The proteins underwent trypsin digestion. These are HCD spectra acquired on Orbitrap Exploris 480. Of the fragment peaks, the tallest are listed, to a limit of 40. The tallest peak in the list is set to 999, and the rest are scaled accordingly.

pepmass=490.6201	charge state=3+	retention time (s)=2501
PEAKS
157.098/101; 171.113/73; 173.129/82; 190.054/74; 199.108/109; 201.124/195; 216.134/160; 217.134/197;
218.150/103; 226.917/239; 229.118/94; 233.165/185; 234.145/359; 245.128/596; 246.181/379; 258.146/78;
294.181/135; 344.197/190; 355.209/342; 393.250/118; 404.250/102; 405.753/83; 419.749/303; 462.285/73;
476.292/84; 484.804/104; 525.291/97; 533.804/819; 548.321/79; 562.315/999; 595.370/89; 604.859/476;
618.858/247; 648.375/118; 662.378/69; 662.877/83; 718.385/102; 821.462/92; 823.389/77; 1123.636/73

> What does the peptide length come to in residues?
The peptide has 13 residues.

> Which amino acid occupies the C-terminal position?
It is lysine (K).

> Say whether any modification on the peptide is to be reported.
No modification to report.

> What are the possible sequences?
RVRSLPEIDGLSK (99%)

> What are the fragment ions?
mz,ion
234.145,y2
404.250,y4
419.749,b7++
476.292,b8++
533.804,b9++
562.315,b10++
618.858,b11++
662.378,b12++
216.134,y2-H2O
648.375,y12-H2O++
595.370,b5-NH3
821.462,b7-NH3
525.291,b9-NH3++
171.113,GL internal
173.129,SL-CO internal
201.124,SL internal
229.118,ID internal
258.146,GLS internal
662.877,b12++ 13C

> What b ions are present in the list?
b7, b8, b9, b10, b11 and b12.

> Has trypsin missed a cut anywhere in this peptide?
Yes; the enzyme missed 2, after R1 and R3.